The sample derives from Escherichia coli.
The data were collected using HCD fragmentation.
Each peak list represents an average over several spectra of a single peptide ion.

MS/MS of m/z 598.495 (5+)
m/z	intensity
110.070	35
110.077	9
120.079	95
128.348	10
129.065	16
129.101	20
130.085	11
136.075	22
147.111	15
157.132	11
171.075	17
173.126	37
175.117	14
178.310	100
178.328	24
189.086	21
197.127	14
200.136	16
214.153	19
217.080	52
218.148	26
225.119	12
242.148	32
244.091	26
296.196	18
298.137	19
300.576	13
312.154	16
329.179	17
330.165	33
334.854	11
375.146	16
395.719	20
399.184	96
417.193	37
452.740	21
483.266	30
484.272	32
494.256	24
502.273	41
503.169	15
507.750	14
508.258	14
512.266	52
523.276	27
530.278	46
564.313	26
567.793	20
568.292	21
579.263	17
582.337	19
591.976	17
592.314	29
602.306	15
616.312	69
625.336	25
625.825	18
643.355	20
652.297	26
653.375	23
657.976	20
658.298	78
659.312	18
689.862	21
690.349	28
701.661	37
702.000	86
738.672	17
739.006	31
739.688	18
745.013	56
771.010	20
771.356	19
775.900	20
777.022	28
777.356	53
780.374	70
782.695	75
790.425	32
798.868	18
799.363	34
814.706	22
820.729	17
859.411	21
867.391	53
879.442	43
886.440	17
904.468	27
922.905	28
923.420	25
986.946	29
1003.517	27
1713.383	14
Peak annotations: 147.111 is y1 +K; 218.148 is y2 +A; 483.266 is y4 +HQ; 582.337 is y5 +V; 653.375 is y6 +A; 790.425 is y7 +H; 395.719 is y7++; 904.468 is y8 +N; 452.740 is y8++; 1003.517 is y9 +V; 502.273 is y9++; 567.793 is y10++ +M; 616.312 is y11++ +P; 689.862 is y12++ +F; 798.868 is y14++ +CD; 867.391 is y15++ +H; 701.661 is y18+++ +LQQ; 782.695 is y20+++ +NE; 217.080 is b2 +TD; 330.165 is b3 +L; 417.193 is b4 +S; 530.278 is b5 +L; 643.355 is b6 +L; 886.440 is b8 +NE; 129.101 is y1-H2O; 130.085 is y1-NH3; 200.136 is y2-H2O; 329.179 is y3-NH3; 922.905 is y16-NH3++; 986.946 is y17-NH3++; 312.154 is b3-H2O; 399.184 is b4-H2O; 512.266 is b5-H2O; 625.336 is b6-H2O; 189.086 is a2; 214.153 is internal LQ-CO; 242.148 is internal LQ; 244.091 is internal NE; 503.169 is internal HCDF; 579.263 is internal PMVNH; 110.070 is Imm-H; 120.079 is Imm-F; 568.292 is y10++ iso1; 702.000 is y18+++ iso1; 799.363 is y14++ iso1; 923.420 is y16-NH3++ iso1
Best match: TDLSLLNELQQHCDFPMVNHAVHQAK - 99%
Bonds covered: 19 of 25; Order not fixed by the main ion series: T1-D2, N7-E8, L9-Q11, C13-D14, H23-Q24